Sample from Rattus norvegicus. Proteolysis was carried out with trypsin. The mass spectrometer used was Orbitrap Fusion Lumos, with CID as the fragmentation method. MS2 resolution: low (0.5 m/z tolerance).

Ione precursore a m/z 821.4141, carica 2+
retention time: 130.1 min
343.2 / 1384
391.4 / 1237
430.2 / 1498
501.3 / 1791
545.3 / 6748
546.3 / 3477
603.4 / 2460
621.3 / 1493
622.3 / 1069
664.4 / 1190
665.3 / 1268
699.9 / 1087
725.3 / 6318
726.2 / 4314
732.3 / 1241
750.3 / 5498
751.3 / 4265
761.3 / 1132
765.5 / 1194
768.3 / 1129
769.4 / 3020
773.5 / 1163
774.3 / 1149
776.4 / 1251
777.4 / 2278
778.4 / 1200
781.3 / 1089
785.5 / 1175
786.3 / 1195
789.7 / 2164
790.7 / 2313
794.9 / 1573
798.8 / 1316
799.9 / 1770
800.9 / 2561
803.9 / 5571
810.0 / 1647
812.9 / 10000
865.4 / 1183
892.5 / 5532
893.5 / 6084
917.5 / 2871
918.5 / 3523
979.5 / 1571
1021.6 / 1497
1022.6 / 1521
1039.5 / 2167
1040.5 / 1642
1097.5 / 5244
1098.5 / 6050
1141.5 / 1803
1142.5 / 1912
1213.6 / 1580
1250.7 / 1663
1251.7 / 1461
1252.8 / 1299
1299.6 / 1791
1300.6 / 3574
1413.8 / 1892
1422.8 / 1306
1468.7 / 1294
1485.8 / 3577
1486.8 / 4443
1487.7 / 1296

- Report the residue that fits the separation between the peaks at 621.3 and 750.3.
  The interval measures 129.0 and matches glutamate (E), residue mass 129.0.

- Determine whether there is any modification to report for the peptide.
  Yes, a TMT 6/10/11-plex tag on the N-terminus.

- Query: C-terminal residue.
  It is arginine (R).

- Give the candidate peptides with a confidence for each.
  * [TMT6plex]-LSAYLDESGSQSR	firm

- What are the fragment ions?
  b1 at 343.2 | b2 at 430.2 | b3 at 501.3 | y6 at 621.3 | b4 at 664.4 | y7-18 at 732.3 | y7 at 750.3 | b5 at 777.4 | b5 13C at 778.4 | y8 at 865.4 | b6 at 892.5 | b7 at 1021.6 | y10 at 1141.5 | y12 at 1299.6

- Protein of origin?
  Focadhesin (Focad, F1LU27), residues 1166 to 1178 (not unique: other genes encoding it, 1).

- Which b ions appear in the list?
  b1, b2, b3, b4, b5, b6 and b7.